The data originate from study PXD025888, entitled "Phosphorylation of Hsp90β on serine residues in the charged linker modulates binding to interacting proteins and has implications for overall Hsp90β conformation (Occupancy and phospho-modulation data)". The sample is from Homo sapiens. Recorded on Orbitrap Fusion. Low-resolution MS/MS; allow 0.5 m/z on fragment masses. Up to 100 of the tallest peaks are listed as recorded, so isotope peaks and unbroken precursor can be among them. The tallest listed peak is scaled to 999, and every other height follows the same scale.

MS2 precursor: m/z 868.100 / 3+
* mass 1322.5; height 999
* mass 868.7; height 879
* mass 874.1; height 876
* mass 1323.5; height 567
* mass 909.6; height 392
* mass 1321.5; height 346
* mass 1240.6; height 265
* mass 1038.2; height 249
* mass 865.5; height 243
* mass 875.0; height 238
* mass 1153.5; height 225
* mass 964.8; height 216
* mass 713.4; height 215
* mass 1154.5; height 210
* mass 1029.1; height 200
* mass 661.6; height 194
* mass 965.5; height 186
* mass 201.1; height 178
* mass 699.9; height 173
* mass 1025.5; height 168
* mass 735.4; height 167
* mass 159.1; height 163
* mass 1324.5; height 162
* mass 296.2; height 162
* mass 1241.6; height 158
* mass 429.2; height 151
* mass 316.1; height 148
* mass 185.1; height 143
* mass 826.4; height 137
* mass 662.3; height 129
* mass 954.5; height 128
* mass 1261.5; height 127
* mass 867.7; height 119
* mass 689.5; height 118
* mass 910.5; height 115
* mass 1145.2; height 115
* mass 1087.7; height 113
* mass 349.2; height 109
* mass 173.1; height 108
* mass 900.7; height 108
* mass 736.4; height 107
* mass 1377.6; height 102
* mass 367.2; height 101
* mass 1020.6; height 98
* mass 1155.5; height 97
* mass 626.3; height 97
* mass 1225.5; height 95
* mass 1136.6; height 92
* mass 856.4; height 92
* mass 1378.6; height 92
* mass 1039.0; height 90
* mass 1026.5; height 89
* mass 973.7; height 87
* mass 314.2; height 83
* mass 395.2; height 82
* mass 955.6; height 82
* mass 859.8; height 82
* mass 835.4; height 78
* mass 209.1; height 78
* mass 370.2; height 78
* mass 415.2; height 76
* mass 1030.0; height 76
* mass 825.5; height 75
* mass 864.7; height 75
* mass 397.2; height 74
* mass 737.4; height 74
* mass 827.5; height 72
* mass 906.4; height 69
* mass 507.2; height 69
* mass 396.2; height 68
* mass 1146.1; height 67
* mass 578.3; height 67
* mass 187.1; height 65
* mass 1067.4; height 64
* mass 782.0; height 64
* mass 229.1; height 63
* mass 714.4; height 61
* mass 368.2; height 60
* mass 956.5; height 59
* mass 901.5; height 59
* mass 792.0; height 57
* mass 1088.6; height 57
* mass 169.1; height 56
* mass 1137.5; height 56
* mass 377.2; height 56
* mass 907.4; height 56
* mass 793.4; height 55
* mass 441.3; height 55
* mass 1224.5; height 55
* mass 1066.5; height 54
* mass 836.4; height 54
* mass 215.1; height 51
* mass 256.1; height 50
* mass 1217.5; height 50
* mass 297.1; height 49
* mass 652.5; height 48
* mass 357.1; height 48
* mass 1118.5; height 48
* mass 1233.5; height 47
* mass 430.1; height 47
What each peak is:
* 185.1 = y1 +R[Label:13C(6)15N(4)]
* 441.3 = y3 +QQ
* 626.3 = y5 +GQ
* 713.4 = y6 +S
* 357.1 = y6^2
* 826.4 = y7 +L
* 954.5 = y8 +Q
* 1025.5 = y9 +A
* 1153.5 = y10 +Q
* 1240.6 = y11 +S
* 1377.6 = y12 +H
* 689.5 = y12^2
* 782.0 = y14^2 +GQ
* 825.5 = y15^2 +S
* 874.1 = y16^2 +P
* 909.6 = y17^2 +A
* 973.7 = y18^2 +Q
* 1038.2 = y19^2 +E
* 1087.7 = y20^2 +V
* 1145.2 = y21^2 +D
* 201.1 = b2 +LS
* 314.2 = b3 +L
* 429.2 = b4 +D
* 856.4 = b8
* 1225.5 = b12
* 1029.1 = y19-H2O^2
* 173.1 = a2
* 296.2 = b3-H2O or y2-NH3
* 430.1 = b4 13C
* 714.4 = y6 13C
* 827.5 = y7 13C
* 955.6 = y8 13C
* 1026.5 = y9 13C
* 1241.6 = y11 13C
* 1378.6 = y12 13C
Assignment: LSLDVEQAPSGQHSQAQLSGQQQR[Label:13C(6)15N(4)]
Conf.: 0.99
Modifications: a heavy SILAC label on R24; Molecular formula: C100[13C]6H174N32[15N]4O40; Calculated mass: 2601.2771 Da; Bond coverage: 19 of 23; Protein match: DNA-directed RNA polymerase, mitochondrial (POLRMT, O00411); Position in protein: 202-225; Organism: Homo sapiens; Residues the ladder does not order: L1-S2, G11-Q12, G20-Q21